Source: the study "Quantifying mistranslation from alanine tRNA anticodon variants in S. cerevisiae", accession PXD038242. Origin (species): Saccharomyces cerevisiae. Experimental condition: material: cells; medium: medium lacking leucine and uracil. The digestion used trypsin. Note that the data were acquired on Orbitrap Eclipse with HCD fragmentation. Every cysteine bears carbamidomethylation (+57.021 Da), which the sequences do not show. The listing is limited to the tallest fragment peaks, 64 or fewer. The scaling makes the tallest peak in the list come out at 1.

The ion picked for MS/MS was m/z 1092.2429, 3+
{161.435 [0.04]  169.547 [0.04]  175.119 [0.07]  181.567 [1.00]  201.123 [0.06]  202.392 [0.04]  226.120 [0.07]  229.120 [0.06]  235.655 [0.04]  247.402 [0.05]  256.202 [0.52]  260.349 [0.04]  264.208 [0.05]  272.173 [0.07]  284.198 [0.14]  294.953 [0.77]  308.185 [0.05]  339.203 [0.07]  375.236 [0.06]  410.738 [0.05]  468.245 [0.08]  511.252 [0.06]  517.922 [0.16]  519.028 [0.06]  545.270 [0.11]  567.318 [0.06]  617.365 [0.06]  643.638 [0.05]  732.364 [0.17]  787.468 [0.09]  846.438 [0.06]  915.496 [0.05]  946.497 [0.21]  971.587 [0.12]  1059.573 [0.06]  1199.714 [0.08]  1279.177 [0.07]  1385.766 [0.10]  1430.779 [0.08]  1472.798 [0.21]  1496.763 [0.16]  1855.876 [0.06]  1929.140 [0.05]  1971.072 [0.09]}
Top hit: K(+42.01)IGSGSFGDIYHGTNLISGEEVAIK(+42.01)LESIR
Reliability: 0.40
Close rivals: none found
Measured neutral mass: 3273.707 Da
Peak identities: y1 = 175.119, a2 = 256.202, b2 = 284.198, y3 = 375.236, b5-NH3 = 468.245, y5 = 617.365, y6 = 787.468, y8 = 971.587, y10 = 1199.714, y12 = 1385.766, y13 = 1472.798, y18 = 1971.072